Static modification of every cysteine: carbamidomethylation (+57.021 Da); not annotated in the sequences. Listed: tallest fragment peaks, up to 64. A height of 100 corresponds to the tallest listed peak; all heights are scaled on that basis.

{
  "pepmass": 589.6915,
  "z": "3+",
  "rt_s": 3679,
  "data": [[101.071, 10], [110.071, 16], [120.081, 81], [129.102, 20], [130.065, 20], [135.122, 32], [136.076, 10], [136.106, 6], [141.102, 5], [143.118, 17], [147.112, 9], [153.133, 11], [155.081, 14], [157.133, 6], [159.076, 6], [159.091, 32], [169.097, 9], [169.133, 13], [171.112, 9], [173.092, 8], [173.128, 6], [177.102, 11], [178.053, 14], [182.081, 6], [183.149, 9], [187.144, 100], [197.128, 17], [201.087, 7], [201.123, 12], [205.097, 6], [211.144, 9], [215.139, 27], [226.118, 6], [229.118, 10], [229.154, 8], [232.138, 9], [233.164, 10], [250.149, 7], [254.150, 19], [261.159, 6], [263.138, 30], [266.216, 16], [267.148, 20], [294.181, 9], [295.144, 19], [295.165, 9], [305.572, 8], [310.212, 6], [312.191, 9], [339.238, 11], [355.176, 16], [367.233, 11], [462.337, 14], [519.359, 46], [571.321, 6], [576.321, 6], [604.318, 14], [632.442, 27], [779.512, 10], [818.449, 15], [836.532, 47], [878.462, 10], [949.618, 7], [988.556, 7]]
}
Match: TIDK[+6.0201]PAWLGFLGPVIK[+6.0201]
Estimated confidence: confident, 99%
Close rivals: none found
Error: -0.4 ppm | Cleavages seen: 10 of 15 | Organism: Mus musculus | Order not shown by the fragments: T1-I2, D3-W7
Peak assignments: 187.144: a2; 120.081: imm. F; 836.532: y8; 519.359: y5; 159.091: imm. W; 135.122: y1-H2O; 215.139: b2; 632.442: y6; 254.150: GPV internal; 143.118: LG-CO internal; 197.128: b2-H2O; 355.176: PAW internal; 266.216: y2; 818.449: b7; 462.337: y4; 155.081: GP internal; 201.123: ID-CO internal; 177.102: GF-CO internal; 153.133: y1; 367.233: LGPV internal; 779.512: y7; 229.118: ID internal; 233.164: FL-CO internal; 171.112: LG internal; 169.097: PA internal; 183.149: y3++; 949.618: y9; 988.556: b9; 250.149: DK[+6.0201] internal; 261.159: FL internal; 205.097: GF internal; 310.212: PVI internal; 136.106: y1-NH3; 141.102: PA-CO internal

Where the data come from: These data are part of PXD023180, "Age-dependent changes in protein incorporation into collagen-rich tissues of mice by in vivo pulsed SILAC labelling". Sample organism: Mus musculus. Sample details: treatment: pulsed SILAC heavy lysine diet. The proteins underwent trypsin digestion. Fragmentation technique: HCD.